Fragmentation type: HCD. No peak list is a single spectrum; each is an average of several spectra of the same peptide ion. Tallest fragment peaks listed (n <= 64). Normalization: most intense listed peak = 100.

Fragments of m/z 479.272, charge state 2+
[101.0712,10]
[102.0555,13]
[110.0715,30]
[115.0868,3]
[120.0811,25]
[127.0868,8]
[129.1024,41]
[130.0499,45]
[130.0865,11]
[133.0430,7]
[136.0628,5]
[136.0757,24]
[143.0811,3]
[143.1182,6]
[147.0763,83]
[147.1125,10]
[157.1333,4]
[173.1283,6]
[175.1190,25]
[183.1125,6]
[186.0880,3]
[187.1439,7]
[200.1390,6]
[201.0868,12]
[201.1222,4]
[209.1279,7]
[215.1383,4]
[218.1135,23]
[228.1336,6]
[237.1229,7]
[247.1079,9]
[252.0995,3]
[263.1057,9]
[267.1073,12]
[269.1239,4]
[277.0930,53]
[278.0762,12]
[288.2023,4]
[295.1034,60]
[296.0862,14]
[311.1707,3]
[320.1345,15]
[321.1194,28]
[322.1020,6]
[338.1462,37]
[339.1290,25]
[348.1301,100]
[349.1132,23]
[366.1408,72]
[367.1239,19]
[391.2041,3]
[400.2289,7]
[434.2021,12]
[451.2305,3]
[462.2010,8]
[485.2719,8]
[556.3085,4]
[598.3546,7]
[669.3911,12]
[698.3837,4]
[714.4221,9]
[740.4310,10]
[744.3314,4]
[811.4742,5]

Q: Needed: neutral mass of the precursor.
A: 956.529 Da [(m/z − 1.00728) × 2].

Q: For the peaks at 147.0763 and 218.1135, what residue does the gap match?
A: The gap amounts to 71.0372; the matching residue is alanine (A) at residue mass 71.0371.

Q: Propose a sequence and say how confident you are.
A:
- KENIIAAAQ (0.99)

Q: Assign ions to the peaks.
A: 101.0712 immonium Q, 102.0555 immonium E, 130.0499 y(1)-NH3+, 147.0763 y(1)+, 201.0868 y(2)-NH3+, 218.1135 y(2)+, 485.2719 b(4)+, 598.3546 b(5)+, 669.3911 b(6)+, 740.4310 b(7)+, 811.4742 b(8)+